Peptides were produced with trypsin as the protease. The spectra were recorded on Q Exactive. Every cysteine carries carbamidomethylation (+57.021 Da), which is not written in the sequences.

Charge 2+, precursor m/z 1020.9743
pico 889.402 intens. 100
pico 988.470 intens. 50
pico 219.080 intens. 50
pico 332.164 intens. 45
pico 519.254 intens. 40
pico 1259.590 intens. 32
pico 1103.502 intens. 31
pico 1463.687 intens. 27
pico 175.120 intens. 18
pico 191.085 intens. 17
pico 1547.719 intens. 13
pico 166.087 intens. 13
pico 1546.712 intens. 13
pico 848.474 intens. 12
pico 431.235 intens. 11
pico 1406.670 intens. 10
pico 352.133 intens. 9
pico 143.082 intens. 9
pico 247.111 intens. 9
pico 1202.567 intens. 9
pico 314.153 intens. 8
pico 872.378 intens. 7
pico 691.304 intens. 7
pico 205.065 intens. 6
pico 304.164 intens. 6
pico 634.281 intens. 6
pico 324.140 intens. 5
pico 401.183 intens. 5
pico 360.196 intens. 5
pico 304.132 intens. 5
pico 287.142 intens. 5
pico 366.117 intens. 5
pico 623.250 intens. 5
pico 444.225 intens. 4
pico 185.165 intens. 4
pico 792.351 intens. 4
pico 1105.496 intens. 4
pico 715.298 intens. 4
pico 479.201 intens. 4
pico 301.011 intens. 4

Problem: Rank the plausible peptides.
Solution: {"SMLVM[+15.9949]GFGVDVPTGDTNER": 0.99}

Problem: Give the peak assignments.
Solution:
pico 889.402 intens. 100 y8
pico 988.470 intens. 50 y9
pico 219.080 intens. 50 b2
pico 332.164 intens. 45 b3
pico 519.254 intens. 40 y4
pico 1259.590 intens. 32 y12
pico 1103.502 intens. 31 y10
pico 1463.687 intens. 27 y14
pico 175.120 intens. 18 y1
pico 191.085 intens. 17 a2
pico 1547.719 intens. 13 y15-CH4SO iso1
pico 166.087 intens. 13 n/a
pico 1546.712 intens. 13 y15-CH4SO
pico 848.474 intens. 12 n/a
pico 431.235 intens. 11 b4
pico 1406.670 intens. 10 y13
pico 352.133 intens. 9 int(M[+15.9949]GF)
pico 143.082 intens. 9 n/a
pico 247.111 intens. 9 int(VM[+15.9949])
pico 1202.567 intens. 9 y11
pico 314.153 intens. 8 b3-H2O
pico 872.378 intens. 7 y8-NH3
pico 691.304 intens. 7 y6
pico 205.065 intens. 6 int(M[+15.9949]G)
pico 304.164 intens. 6 y2
pico 634.281 intens. 6 y5
pico 324.140 intens. 5 n/a
pico 401.183 intens. 5 y3-NH3
pico 360.196 intens. 5 int(LVM[+15.9949])
pico 304.132 intens. 5 int(VM[+15.9949]G)
pico 287.142 intens. 5 n/a
pico 366.117 intens. 5 n/a
pico 623.250 intens. 5 n/a
pico 444.225 intens. 4 n/a
pico 185.165 intens. 4 n/a
pico 792.351 intens. 4 y7
pico 1105.496 intens. 4 n/a
pico 715.298 intens. 4 n/a
pico 479.201 intens. 4 n/a
pico 301.011 intens. 4 n/a

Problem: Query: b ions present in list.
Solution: b2, b3 and b4.

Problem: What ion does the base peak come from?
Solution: m/z 889.402 = y8; the last 8 residues (PTGDTNER), charge 1+.